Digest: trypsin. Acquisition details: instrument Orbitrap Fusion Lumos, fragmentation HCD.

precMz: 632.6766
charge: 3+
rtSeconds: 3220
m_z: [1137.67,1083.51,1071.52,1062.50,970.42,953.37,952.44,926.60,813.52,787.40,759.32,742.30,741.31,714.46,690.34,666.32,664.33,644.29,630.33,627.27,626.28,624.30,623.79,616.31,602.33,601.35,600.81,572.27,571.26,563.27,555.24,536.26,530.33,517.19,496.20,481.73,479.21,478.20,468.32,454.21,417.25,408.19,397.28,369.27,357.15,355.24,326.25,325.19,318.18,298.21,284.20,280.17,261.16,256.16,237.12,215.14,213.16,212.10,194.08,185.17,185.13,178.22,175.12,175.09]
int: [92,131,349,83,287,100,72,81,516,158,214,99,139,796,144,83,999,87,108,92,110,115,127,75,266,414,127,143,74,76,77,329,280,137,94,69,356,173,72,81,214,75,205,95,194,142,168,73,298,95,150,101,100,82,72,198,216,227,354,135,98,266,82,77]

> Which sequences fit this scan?
1. ELTDNADPNIVIALVGNK	99%

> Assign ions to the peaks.
y(2) +NK (261.16), y(3) +G (318.18), y(4) +V (417.25), y(5) +L (530.33), y(7) +IA (714.46), y(8) +V (813.52), y(9) +I (926.60), b(6) (644.29), b(7) +D (759.32), b(9) +PN (970.42), b(10) +I (1083.51), b(5)-H2O (555.24), b(6)-H2O (626.28), b(6)-NH3 (627.27), b(7)-H2O (741.31), b(7)-NH3 (742.30), a(2) (215.14), VIA internal (284.20), IAL internal (298.21), PNI internal (325.19), IVI internal (326.25), IVIA internal (397.28)

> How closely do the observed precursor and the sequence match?
Calculation gives m/z 632.6739, hence an error of +4.2 ppm.